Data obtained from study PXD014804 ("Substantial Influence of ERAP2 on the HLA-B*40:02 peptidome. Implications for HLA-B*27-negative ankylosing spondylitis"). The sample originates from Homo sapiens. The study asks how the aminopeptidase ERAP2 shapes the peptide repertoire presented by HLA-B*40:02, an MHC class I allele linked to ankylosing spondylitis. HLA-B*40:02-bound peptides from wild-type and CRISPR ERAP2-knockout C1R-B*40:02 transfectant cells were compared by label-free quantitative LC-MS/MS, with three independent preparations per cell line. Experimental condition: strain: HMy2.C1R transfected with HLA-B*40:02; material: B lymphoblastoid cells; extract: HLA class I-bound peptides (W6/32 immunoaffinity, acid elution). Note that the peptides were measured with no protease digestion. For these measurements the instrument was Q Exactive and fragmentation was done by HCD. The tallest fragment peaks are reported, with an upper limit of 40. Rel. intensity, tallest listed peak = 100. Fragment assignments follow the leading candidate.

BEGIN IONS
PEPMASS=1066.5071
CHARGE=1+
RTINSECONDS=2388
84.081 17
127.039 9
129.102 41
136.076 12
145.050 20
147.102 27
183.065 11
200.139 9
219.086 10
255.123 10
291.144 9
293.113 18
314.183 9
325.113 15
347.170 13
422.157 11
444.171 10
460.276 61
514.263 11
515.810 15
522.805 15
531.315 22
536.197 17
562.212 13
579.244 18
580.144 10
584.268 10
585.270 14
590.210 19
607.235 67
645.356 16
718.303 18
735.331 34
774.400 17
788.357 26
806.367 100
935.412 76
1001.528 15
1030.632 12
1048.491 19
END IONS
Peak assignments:
460.276 → y4
531.315 → y5
645.356 → y6
774.400 → y7
293.113 → b2
422.157 → b3
536.197 → b4
607.235 → b5
735.331 → b6
806.367 → b7
935.412 → b8
590.210 → b5-NH3
718.303 → b6-NH3
788.357 → b7-H2O
579.244 → a5
1048.491 → precursor-H2O
200.139 → int. AK
314.183 → int. NAK
444.171 → int. EENA
84.081 → Imm-K-NH3
136.076 → Imm-Y
Candidate: YEENAKAEL
How sure: 0.99
Competing matches: nothing close
Modified residues: none; Monoisotopic mass: 1065.4979 Da; Error: +1.8 ppm; Cleavages seen: 7 of 8; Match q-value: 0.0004; Protein: BBSome complex member BBS2 (BBS2, Q9BXC9); Observed mass: 1065.500 Da